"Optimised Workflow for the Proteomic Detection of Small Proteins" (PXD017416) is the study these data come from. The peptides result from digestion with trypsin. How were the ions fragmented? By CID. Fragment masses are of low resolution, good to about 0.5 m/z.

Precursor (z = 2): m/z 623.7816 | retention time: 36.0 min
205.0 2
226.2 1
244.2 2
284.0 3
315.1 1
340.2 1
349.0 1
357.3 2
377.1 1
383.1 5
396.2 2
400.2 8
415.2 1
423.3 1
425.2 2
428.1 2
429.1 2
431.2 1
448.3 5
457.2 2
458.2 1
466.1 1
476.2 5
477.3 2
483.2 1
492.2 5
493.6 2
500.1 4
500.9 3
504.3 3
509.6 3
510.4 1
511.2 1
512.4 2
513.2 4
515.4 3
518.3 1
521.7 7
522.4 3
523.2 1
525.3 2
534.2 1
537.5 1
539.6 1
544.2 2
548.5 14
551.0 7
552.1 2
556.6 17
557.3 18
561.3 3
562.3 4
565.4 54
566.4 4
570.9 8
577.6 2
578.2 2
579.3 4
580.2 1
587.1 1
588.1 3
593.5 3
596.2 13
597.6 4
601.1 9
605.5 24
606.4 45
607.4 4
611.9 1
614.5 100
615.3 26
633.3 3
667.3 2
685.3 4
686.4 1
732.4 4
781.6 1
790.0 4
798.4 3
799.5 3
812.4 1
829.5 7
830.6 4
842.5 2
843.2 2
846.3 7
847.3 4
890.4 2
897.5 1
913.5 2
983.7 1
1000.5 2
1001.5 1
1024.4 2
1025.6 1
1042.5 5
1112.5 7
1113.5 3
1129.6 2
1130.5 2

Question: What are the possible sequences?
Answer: QVEASVANNEAD 99%

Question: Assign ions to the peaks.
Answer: {"a4": 400.2, "y4": 448.3, "b5": 515.4, "y5-H2O": 544.2, "y5": 562.3, "b6-H2O": 596.2, "y6": 633.3, "b7-H2O": 667.3, "b7": 685.3, "b7 13C": 686.4, "y7": 732.4, "b8": 799.5, "y9": 890.4, "b10": 1042.5}

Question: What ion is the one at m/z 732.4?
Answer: m/z 732.4 is labelled y7, which refers to the last 7 residues (VANNEAD), charge 1+.